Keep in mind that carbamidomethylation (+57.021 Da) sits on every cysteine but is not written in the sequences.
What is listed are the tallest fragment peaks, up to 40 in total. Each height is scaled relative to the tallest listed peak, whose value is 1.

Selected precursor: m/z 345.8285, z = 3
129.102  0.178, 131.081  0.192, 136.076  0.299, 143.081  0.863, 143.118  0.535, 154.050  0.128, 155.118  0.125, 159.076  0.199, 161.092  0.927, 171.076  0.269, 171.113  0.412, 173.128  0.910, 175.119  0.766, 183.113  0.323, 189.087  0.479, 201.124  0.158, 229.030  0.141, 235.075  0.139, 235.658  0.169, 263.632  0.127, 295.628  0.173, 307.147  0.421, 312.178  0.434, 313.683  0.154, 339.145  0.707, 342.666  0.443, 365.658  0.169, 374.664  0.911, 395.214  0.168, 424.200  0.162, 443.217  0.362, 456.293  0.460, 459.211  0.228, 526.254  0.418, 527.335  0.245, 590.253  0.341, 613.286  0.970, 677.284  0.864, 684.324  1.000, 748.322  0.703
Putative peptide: STVASM[+15.9949]MHR (0.65) / STVASMM[+15.9949]HR (0.35)
Localization is not certain.
Measured neutral mass: 1034.464 Da
Fragment annotation (first sequence): y1 175.119, y2 312.178, y3 443.217, y4 590.253, y4²⁺ 295.628, y5 677.284, y5²⁺ 339.145, y6 748.322, y6²⁺ 374.664, y7²⁺ 424.200, b2 189.087, y4-CH4SO 526.254, y4-CH4SO²⁺ 263.632, y5-CH4SO 613.286, y5-CH4SO²⁺ 307.147, y6-CH4SO 684.324, y6-CH4SO²⁺ 342.666, y6-H2O²⁺ 365.658, b2-H2O 171.076, a2 161.092, internal AS-CO 131.081, internal VA-CO 143.118, internal AS 159.076, internal VA 171.113, internal TV-CO 173.128, internal TV-H2O 183.113, internal TV 201.124, internal SM[+15.9949] 235.075

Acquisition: The sample is from Homo sapiens. Experimental condition: material: frontal cortex; clinical group: Alzheimer's disease. The peptides come from proteins digested with trypsin. Mass spectrometer Orbitrap Eclipse, fragmentation HCD.